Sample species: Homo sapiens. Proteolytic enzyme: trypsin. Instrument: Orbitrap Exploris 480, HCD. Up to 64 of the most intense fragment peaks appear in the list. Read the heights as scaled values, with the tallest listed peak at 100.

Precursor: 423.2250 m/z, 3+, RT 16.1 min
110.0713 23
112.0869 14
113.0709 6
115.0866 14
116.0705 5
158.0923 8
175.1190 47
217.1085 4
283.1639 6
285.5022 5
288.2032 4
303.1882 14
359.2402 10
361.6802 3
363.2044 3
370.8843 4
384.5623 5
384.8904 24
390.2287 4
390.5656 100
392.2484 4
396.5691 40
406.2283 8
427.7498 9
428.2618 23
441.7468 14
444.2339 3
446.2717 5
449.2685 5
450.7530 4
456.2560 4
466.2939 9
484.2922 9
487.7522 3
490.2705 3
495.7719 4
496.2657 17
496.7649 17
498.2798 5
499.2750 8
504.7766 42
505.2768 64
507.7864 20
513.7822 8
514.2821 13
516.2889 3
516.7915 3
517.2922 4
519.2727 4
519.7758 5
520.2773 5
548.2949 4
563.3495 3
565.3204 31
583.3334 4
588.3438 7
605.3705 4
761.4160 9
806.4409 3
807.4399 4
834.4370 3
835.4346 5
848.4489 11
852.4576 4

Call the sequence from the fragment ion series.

The precursor ion at m/z 423.2250 carries charge 3+, so its neutral mass is 1266.653 Da.

y ions in order from the C-terminus, measured from water plus a proton (19.018):
y1 175.1190: +156.1012 = R
y2 288.2032: +113.0842 = L/I
y3 359.2402: +71.0370 = A
Remainder from the last y ion to MH+: 908.42 = an open gap

Start at 1.007 (a proton) and follow the b series from the N-terminus:
b1 392.2484: +391.2411 = S with the terminal +304.21
b2 449.2685: +57.0201 = G
b3 605.3705: +156.1020 = R

Between the cleavages of b 605.3705 and y 359.2402, by the precursor mass: 304.06 = an open gap

Putting the steps together: [TMTpro]-SGR<gap 304.06>ALR. This is not a full sequence. Each L may be isoleucine.

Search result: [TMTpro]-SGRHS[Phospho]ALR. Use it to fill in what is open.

304.06 Da is HS[Phospho], whose residues add up to 304.057.
Total: 1266.652 Da calculated, 1266.653 Da from the precursor.

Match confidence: very high
Marked peaks:
110.07 → imm H
112.09 → imm R-NH3
158.09 → y1-NH3
175.12 → y1
283.16 → y5-H3PO4(2+)
288.20 → y2
303.19 → b3(2+)
359.24 → y3
363.20 → b4-NH3(2+)
390.57 → precursor-H3PO4(3+)
392.25 → b1
406.23 → b5-H3PO4(2+)
428.26 → y4-H3PO4
441.75 → b6-H3PO4(2+)
449.27 → b2
565.32 → y5-H3PO4
588.34 → b3-NH3
605.37 → b3